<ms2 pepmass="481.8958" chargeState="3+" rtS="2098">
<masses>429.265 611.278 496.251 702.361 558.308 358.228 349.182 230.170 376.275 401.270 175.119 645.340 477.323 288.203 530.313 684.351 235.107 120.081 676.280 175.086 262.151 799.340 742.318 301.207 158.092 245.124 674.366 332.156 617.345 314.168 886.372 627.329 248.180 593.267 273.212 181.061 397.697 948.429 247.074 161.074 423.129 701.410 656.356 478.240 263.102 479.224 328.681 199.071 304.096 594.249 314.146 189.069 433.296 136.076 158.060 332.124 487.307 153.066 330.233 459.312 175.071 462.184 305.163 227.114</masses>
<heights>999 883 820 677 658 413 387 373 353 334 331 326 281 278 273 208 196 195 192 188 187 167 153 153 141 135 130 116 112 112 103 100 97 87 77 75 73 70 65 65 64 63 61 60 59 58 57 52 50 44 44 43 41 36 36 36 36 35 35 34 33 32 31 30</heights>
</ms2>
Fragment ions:
Imm-F	120.081
y1-NH3	158.092
internal-GM-CO	161.074
internal-SS	175.071
y1	175.119
internal-GM	189.069
tag ion	230.170
internal-FS	235.107
y2-NH3	245.124
internal-MD	247.074
y2	262.151
internal-DF	263.102
a1	273.212
b1	301.207
internal-GMD	304.096
a2	330.233
y3-NH3	332.156
y3	349.182
b2	358.228
a3	401.270
b3	429.265
y4-H2O	478.240
y4-NH3	479.224
y4	496.251
a4	530.313
b4	558.308
y5-H2O	593.267
y5-NH3	594.249
y5	611.278
a5	617.345
b5-H2O	627.329
b5	645.340
a6	674.366
b6-H2O	684.351
b6	702.361
y6	742.318
y7	799.340
y8	886.372
b8	948.429
Best candidate: [TMT6plex]-AGAESGMDFSSR
Est. probability: 0.99
Mods: a TMT 6/10/11-plex tag on the N-terminus; Molecular formula: C56[13C]4H95N16[15N]O22S; Calculated monoisotopic mass: 1442.6663 Da; Error: -0.5 ppm; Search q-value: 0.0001; Precursor neutral mass: 1442.666 Da

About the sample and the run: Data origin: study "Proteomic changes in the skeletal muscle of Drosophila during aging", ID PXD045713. Biological source: Drosophila melanogaster. Experimental condition: run type: fraction series; strain: w1118; material: thorax (skeletal muscle), male; mixed conditions: age 1 week and 8 weeks; fraction: 6. Protease: trypsin. Mass spectrometer: Orbitrap Fusion. Fragmentation method: HCD.